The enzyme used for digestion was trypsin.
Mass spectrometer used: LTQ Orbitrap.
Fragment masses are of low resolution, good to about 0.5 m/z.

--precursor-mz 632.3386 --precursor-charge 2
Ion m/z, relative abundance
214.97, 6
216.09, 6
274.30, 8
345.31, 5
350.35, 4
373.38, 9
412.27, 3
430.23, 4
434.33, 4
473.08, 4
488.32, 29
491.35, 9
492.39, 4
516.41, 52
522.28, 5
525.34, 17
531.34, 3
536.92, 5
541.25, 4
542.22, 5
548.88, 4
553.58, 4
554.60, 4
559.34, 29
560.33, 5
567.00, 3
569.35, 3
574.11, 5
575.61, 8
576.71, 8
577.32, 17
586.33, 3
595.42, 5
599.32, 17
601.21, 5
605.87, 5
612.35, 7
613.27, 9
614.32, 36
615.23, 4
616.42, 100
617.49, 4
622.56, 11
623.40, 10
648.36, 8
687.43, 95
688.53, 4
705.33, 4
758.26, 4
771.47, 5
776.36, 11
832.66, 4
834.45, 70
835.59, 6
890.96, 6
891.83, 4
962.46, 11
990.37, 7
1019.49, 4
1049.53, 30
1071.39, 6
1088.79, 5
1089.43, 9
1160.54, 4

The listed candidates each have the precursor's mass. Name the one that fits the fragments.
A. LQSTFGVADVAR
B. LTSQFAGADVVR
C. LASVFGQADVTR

It is B, LTSQFAGADVVR. Matched b and y fragment ions: 8 for A, 20 for B and 4 for C.

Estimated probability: 0.99
Explained peaks:
616.42 → y6
687.43 → y7
834.45 → y8
516.41 → y10-H2O++
1049.53 → y10
559.34 → y5 or b5-H2O
488.32 → y4
577.32 → b5
599.32 → y6-NH3
525.34 → y10++
962.46 → y9
776.36 → b8
373.38 → y3
1089.43 → b11
575.61 → y11++
648.36 → b6
990.37 → b10
835.59 → y8 isotope
542.22 → y5-NH3
541.25 → y5-H2O
705.33 → b7
688.53 → y7 isotope
430.23 → b4
617.49 → y6 isotope
412.27 → b4-H2O